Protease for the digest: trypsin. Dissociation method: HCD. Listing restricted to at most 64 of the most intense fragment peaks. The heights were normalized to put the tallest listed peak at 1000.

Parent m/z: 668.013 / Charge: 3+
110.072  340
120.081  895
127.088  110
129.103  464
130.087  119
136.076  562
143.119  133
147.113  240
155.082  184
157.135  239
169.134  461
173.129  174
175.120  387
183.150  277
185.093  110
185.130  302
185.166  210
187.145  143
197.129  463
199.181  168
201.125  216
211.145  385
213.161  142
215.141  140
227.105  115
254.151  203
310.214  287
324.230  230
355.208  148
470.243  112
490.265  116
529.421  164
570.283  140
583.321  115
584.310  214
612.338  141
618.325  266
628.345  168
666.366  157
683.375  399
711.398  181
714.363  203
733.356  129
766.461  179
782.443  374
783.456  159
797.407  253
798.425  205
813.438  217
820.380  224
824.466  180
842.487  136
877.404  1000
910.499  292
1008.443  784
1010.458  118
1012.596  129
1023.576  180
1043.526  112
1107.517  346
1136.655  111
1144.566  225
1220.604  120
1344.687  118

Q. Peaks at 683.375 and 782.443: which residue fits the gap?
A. Observed 99.068, residue mass 99.068, matched to valine (V).

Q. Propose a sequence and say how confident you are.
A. IAAAADAVVLVMGSDQSVER
Confidence in the match: 0.99
Other contenders: none

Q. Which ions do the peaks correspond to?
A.
  157.135 a2
  175.120 y1
  185.130 b2
  490.265 y4
  584.310 b7
  618.325 y5
  683.375 b8
  733.356 y6
  782.443 b9
  820.380 y7
  877.404 y8
  1008.443 y9
  1107.517 y10
  1220.604 y11

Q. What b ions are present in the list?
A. b2, b7, b8 and b9.

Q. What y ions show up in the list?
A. y1, y4, y5, y6, y7, y8, y9, y10 and y11.

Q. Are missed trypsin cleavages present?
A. No missed cleavages.